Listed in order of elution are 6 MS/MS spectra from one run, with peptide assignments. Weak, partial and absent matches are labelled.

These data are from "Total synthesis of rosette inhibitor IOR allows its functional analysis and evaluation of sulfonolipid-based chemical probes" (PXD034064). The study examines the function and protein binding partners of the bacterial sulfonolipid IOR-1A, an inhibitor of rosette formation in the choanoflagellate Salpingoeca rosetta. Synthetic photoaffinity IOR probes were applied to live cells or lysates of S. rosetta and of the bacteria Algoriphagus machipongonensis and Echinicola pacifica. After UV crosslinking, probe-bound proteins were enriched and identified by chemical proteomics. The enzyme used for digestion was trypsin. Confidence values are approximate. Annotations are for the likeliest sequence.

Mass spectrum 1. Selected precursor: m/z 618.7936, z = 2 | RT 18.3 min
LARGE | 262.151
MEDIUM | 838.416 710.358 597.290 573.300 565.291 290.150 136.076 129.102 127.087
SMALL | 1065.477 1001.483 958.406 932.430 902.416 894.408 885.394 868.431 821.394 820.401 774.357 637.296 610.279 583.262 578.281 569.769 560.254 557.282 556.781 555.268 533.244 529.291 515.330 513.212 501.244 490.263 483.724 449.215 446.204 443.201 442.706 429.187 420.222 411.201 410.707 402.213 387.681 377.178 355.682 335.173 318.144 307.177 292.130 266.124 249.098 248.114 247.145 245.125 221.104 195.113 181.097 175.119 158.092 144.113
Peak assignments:
175.119,y1 +R
262.151,y2 +S
377.178,y3 +D
490.263,y4 +L
637.296,y5 +M[Oxidation]
774.357,y6 +H
387.681,y6²⁺
902.416,y7 +Q
1065.477,y8 +Y
533.244,y8²⁺
335.173,b2 +K[Carbamyl]Y
158.092,y1-NH3
245.125,y2-NH3
573.300,y5-CH4SO
710.358,y6-CH4SO
355.682,y6-CH4SO²⁺
838.416,y7-CH4SO
885.394,y7-NH3
442.706,y7-H2O²⁺
443.201,y7-NH3²⁺
1001.483,y8-CH4SO
501.244,y8-CH4SO²⁺
318.144,b2-NH3
446.204,b3-NH3
583.262,b4-NH3
958.406,b7-NH3
144.113,a1
307.177,a2
610.279,precursor-NH3²⁺
266.124,internal-QH
292.130,internal-YQ
429.187,internal-YQH
513.212,internal-HM[Oxidation]LD
136.076,immonium Y
Interpretation: K[Carbamyl]YQHM[Oxidation]LDSR (prob. 0.80); [Carbamyl]-KYQHM[Oxidation]LDSR (prob. 0.05)

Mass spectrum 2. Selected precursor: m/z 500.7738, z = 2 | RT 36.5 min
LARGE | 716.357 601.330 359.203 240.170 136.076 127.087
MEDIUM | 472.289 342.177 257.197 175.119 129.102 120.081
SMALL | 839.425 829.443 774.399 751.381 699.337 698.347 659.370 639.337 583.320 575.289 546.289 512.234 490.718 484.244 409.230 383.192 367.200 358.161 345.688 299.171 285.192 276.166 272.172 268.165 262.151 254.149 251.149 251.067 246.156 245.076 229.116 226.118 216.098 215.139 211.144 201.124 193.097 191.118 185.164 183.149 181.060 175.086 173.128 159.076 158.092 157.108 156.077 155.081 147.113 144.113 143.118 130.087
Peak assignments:
175.119,y1 +R
262.151,y2 +S
359.203,y3 +P
472.289,y4 +I
601.330,y5 +E
716.357,y6 +D
829.443,y7 +I
285.192,b2 +K[Carbamyl]I
157.108,y1-H2O
158.092,y1-NH3
342.177,y3-NH3
583.320,y5-H2O
698.347,y6-H2O
699.337,y6-NH3
268.165,b2-NH3
383.192,b3-NH3
512.234,b4-NH3
144.113,a1
257.197,a2
183.149,internal-IP-CO
211.144,internal-IP
245.076,internal-DE
358.161,internal-IDE
Interpretation: K[Carbamyl]IDEIPSR (prob. 0.80); [Carbamyl]-KIDEIPSR (prob. 0.10)

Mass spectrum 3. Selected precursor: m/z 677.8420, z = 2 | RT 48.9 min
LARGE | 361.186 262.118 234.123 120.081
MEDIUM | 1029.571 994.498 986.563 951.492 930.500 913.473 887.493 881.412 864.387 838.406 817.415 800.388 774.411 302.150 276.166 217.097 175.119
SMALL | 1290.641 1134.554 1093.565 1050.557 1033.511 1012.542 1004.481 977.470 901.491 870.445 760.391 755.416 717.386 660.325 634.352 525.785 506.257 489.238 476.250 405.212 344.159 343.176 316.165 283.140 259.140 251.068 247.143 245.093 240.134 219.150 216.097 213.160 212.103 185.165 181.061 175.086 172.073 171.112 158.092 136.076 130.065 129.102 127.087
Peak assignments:
175.119,y1 +R
276.166,y2 +T
405.212,y3 +E
506.257,y4 +T
881.412,y7 +GM[Oxidation]K[Carbamyl]
994.498,y8 +L
1093.565,y9 +V
262.118,b2 +NF
361.186,b3 +V
158.092,y1-NH3
259.140,y2-NH3
760.391,y6-CH4SO
817.415,y7-CH4SO
864.387,y7-NH3
930.500,y8-CH4SO
977.470,y8-NH3
1029.571,y9-CH4SO
245.093,b2-NH3
343.176,b3-H2O
344.159,b3-NH3
234.123,a2
171.112,internal-LG
185.165,internal-VL-CO
213.160,internal-VL
219.150,internal-FV-CO
247.143,internal-FV
120.081,immonium F
Interpretation: NFVLGM[Oxidation]K[Carbamyl]TETR (prob. 0.65); other (prob. 0.35)

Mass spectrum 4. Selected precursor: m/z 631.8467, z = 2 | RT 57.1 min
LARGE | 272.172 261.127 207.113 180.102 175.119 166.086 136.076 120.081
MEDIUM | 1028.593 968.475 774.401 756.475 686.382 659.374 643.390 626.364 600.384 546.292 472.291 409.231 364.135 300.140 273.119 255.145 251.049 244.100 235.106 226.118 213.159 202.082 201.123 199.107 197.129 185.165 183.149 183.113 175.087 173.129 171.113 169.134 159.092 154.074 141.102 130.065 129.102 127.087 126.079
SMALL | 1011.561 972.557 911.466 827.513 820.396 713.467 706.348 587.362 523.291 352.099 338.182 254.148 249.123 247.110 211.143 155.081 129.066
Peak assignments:
175.119,y1 +R
272.172,y2 +P
472.291,y4 +SL
643.390,y5 +K[Carbamyl]
756.475,y6 +I
827.513,y7 +A
1028.593,y9 +SN
235.106,b2 +SF
255.145,y2-NH3
626.364,y5-NH3
1011.561,y9-NH3
207.113,a2
273.119,internal-SNA
120.081,immonium F
Interpretation: SFSNAIK[Carbamyl]SLPR (prob. 0.90)
Precursor error: +0.8 ppm
Bond coverage: 7 of 10

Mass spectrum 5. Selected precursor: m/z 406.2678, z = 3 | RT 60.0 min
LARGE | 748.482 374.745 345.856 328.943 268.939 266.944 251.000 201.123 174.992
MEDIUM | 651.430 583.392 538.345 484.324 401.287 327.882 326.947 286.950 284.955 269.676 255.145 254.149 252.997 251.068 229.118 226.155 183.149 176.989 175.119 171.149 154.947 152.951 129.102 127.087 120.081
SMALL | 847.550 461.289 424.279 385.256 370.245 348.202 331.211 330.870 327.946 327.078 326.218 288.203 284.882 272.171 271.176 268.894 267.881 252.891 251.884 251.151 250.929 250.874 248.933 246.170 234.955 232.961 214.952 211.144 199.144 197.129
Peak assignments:
175.119,y1 +R
288.203,y2 +L
401.287,y3 +L
538.345,y4 +H
269.676,y4²⁺
651.430,y5 +L
326.218,y5²⁺
748.482,y6 +P
374.745,y6²⁺
847.550,y7 +V
424.279,y7²⁺
271.176,b2 +VK[Carbamyl]
370.245,b3 +V
254.149,b2-NH3
127.087,b2-H2O²⁺
226.155,b4-H2O²⁺
348.202,internal-PLH
461.289,internal-PLHL
Interpretation: VK[Carbamyl]VVPLHLLR (prob. 0.90)
Precursor error: +0.0 ppm
Bond coverage: 8 of 9

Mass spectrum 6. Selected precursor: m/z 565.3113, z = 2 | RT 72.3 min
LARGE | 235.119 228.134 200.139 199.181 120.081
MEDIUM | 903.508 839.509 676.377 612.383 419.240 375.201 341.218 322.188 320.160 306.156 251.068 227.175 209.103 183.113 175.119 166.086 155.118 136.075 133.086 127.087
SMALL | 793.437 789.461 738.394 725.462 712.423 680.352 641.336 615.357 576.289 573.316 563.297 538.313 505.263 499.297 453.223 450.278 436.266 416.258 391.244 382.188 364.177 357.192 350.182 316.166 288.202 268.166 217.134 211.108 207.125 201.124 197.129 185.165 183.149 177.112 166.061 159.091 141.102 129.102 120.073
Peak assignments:
166.086,y1 +F
228.134,b2 +NL
375.201,b3 +F
680.352,b6 +PHA
793.437,b7 +I
320.160,y2-NH3
641.336,y5-NH3
738.394,y6-NH3
211.108,b2-NH3
357.192,b3-H2O
200.139,a2
306.156,internal-PHA
322.188,internal-HAI
382.188,internal-FPH
419.240,internal-PHAI
453.223,internal-FPHA
120.081,immonium F
Interpretation: NLFPHAIK[Carbamyl]F (prob. 0.90)
Precursor error: +0.0 ppm
Bond coverage: 5 of 8